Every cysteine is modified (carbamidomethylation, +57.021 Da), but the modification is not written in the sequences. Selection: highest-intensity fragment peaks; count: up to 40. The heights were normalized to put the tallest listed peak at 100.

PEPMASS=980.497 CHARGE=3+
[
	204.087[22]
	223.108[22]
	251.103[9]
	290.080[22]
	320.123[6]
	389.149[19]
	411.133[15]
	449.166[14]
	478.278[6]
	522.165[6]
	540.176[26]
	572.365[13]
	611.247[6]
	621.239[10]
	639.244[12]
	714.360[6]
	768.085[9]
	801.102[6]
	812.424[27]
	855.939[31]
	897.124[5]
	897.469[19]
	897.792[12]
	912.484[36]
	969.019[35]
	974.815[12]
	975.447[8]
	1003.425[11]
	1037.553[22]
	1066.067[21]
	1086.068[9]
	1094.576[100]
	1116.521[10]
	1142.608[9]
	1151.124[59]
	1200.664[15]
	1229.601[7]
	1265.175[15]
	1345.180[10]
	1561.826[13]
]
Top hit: none found
Neutral mass: 2938.469 Da

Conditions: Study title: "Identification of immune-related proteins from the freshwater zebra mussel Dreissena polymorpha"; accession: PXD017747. This one is from Dreissena polymorpha. Peptides were generated by digestion with trypsin. Tandem mass spectra were obtained on Q Exactive HF.